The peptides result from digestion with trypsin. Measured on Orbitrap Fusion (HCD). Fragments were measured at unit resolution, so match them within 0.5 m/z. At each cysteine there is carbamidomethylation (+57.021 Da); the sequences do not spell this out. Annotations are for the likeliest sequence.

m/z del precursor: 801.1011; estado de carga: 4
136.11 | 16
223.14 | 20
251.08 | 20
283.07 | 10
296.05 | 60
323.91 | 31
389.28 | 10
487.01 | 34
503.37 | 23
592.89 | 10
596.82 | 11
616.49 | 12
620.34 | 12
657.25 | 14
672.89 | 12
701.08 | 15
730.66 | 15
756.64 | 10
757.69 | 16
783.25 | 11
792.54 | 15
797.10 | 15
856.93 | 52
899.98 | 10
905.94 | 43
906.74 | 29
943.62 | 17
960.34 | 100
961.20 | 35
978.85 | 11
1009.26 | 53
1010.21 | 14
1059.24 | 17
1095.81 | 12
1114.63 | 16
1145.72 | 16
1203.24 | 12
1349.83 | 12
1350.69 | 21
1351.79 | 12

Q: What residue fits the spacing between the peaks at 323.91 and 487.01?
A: With a residue mass of 163.06, tyrosine (Y) matches the gap of 163.10.

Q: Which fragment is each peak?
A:
* 136.11 = immonium Y
* 296.05 = a2
* 323.91 = b2
* 389.28 = y3
* 487.01 = b3
* 657.25 = b15^3
* 756.64 = b19^3
* 797.10 = b5
* 856.93 = y24^3
* 905.94 = y25^3
* 960.34 = y18^2
* 1009.26 = y19^2
* 1059.24 = y20^2
* 1145.72 = y22^2
* 1203.24 = y23^2

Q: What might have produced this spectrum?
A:
1. CYYFYDTATPCNKREPGSGCSAIGGVDR - confident

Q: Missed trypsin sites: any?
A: Missed cleavages: 2; C-terminal to K13 and R14.

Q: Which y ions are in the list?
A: y3, y18, y19, y20, y22, y23, y24 and y25.

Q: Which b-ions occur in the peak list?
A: b2, b3, b5, b15 and b19.